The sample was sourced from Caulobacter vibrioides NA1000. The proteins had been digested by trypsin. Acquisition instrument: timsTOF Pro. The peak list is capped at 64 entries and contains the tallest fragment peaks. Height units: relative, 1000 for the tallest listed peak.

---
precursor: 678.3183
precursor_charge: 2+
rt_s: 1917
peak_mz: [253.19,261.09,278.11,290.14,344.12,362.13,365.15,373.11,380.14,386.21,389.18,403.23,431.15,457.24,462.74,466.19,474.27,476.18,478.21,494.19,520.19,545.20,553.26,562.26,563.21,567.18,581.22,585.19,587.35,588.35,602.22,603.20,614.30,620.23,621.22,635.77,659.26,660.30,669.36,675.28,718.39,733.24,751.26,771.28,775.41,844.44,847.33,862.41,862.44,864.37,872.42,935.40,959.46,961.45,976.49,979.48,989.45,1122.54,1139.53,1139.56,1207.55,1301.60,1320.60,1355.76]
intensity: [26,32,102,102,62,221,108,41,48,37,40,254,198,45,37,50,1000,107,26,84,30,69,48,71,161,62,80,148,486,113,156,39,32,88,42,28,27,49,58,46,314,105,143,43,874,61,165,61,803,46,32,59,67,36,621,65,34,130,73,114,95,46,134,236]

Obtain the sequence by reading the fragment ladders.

Neutral mass 1354.622 Da (precursor m/z 678.3183, 2+).

The y series is read from the C-terminus and starts from water plus a proton (19.018):
y2 290.14: +271.12 = perhaps D + R (order unknown)
y3 403.23: +113.09 = L/I
y4 474.27: +71.04 = A
y5 587.35: +113.08 = L/I
y6 718.39: +131.04 = M
y7 775.41: +57.02 = G
y8 862.44: +87.03 = S
y9 976.49: +114.05 = N
y10 1139.56: +163.07 = Y
MH+ minus the last y ion: 216.07 = perhaps D + T, or E + S (order unknown)

b series, read from the N-terminus, beginning at a proton (1.007):
b ion 380.14: +379.13 = a stretch that the mass alone does not identify
b ion 494.19: +114.05 = N
b ion 581.22: +87.03 = S

What the steps support is <gap 216.07>YNSGMLAL<gap 271.12>; they leave the rest open. Read L as L or I.

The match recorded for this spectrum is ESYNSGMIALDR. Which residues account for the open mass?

ES accounts for the 216.07 gap (calc. 216.075).
DR accounts for the 271.12 gap (calc. 271.128).
Total: 1354.619 Da calculated, 1354.622 Da from the precursor.

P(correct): 0.99
Peak labels: 290.14 = y2 +DR, 403.23 = y3 +L, 474.27 = y4 +A, 587.35 = y5 +I, 718.39 = y6 +M, 775.41 = y7 +G, 862.44 = y8 +S, 976.49 = y9 +N, 1139.56 = y10 +Y, 380.14 = b3 +ESY, 494.19 = b4 +N, 581.22 = b5 +S, 386.21 = y3-NH3, 457.24 = y4-NH3, 844.44 = y8-H2O, 959.46 = y9-NH3, 1122.54 = y10-NH3, 362.13 = b3-H2O, 476.18 = b4-H2O, 563.21 = b5-H2O, 620.23 = b6-H2O, 621.22 = b6-NH3, 751.26 = b7-H2O, 864.37 = b8-H2O, 935.40 = b9-H2O, 466.19 = a4, 278.11 = YN internal, 365.15 = SYN internal